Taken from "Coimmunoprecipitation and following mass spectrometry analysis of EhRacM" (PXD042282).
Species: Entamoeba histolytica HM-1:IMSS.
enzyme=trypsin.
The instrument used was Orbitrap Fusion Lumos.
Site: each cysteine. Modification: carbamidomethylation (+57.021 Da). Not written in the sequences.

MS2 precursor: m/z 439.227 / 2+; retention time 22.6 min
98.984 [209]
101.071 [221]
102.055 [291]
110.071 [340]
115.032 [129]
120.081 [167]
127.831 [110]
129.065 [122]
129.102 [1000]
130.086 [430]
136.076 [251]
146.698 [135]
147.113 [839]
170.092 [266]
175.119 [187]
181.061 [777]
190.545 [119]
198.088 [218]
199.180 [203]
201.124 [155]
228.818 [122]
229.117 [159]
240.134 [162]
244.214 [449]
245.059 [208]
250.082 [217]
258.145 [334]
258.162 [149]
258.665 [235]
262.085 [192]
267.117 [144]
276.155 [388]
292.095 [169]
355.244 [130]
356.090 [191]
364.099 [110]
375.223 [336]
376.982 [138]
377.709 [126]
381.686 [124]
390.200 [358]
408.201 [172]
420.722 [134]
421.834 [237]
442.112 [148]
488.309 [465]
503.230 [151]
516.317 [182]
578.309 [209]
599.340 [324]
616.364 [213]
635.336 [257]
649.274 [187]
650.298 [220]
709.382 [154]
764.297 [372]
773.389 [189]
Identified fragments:
y1	147.11
y2	276.16
y3	375.22
y4	488.31
y5	616.36
b2	262.09
b4	503.23
y1-H2O	129.10
y1-NH3	130.09
y2-H2O	258.15
y5-NH3	599.34
b2-CH4SO	198.09
b2-NH3	245.06
imm. Q	101.07
imm. E	102.06
Proposed sequence: NM(+15.99)QLVEK - confident, 99%
PTMs: oxidation on M2 | Monoisotopic mass: 876.4375 Da | Bond coverage: 5 of 6 | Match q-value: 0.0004 | Precursor neutral mass: 876.439 Da